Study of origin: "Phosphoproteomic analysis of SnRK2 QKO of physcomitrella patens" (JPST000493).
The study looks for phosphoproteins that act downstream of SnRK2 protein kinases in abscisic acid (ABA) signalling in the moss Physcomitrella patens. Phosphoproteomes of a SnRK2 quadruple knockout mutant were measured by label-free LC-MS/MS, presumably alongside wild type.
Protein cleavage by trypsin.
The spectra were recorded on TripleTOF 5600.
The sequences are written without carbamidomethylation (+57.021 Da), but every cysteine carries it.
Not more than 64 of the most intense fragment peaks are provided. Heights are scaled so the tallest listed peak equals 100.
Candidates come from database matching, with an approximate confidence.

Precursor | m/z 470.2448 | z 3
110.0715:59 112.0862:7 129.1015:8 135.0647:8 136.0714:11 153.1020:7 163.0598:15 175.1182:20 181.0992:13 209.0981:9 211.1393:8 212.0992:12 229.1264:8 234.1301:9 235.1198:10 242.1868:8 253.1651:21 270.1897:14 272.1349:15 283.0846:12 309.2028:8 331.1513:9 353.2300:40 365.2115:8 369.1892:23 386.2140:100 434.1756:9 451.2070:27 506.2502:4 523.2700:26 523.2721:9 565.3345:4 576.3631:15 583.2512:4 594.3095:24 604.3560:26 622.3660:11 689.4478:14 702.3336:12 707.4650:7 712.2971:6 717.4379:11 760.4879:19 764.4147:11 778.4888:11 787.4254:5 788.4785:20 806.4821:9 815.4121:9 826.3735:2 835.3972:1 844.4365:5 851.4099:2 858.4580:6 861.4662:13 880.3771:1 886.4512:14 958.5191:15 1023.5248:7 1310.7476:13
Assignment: LRT[Phospho]PPGLAHPNR
Assignment confidence: 0.99
Modifications: phosphorylation on T3
Monoisotopic mass: 1407.7136 Da
Error: -0.8 ppm
Explained intensity: 63%
Bonds covered: 9 of 11
Precursor neutral mass: 1407.713 Da
Assigned peaks: 386.21 [y3] | 110.07 [H immonium] | 353.23 [b3-H3PO4] | 451.21 [b3] | 604.36 [b6-H3PO4] | 594.31 [y5] | 369.19 [y3-NH3] | 253.17 [b2-NH3] | 175.12 [y1] | 788.48 [b8-H3PO4] | 272.13 [y2-NH3] | 958.52 [y9] | 886.45 [b8] | 270.19 [b2] | 861.47 [y8] | 702.33 [b6] | 717.44 [b7-H3PO4] | 764.41 [y7] | 235.12 [HP internal] | 434.18 [b3-NH3] | 815.41 [b7] | 523.27 [y4] | 112.09 [R-NH3 immonium] | 858.46 [a8] | 787.43 [a7] | 844.44 [y8-NH3] | 506.25 [y4-NH3]